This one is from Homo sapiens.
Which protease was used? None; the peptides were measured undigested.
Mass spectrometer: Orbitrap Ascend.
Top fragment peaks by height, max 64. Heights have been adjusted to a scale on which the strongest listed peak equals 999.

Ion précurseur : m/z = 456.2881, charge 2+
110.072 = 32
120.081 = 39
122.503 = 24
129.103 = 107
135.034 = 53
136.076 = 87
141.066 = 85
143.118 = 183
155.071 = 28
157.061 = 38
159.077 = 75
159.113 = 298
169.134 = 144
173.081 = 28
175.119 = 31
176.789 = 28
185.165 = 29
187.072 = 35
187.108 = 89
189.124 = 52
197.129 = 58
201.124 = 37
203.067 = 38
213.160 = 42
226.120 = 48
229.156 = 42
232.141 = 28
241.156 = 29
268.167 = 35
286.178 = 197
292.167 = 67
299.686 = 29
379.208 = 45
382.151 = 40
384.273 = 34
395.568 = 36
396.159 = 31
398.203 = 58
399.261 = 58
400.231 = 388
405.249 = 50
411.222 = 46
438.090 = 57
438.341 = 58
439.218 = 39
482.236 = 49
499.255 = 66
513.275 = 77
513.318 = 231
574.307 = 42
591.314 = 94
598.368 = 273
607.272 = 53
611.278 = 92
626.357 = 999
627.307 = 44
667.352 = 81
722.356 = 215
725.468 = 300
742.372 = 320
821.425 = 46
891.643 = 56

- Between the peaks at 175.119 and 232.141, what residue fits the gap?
  Observed difference: 57.022. Matching residue: glycine (G). Residue mass: 57.021.

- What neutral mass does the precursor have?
  In daltons, 910.562, from (m/z − 1.00728) × 2.

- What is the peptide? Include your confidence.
  SVVLLPAGR (99%)

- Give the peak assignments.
  159.113 is a2, 175.119 is y1, 187.108 is b2, 226.120 is int. PAG, 232.141 is y2, 268.167 is b3-H2O, 286.178 is b3, 399.261 is b4, 400.231 is y4, 513.318 is y5, 725.468 is y7

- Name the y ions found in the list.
  y1, y2, y4, y5 and y7.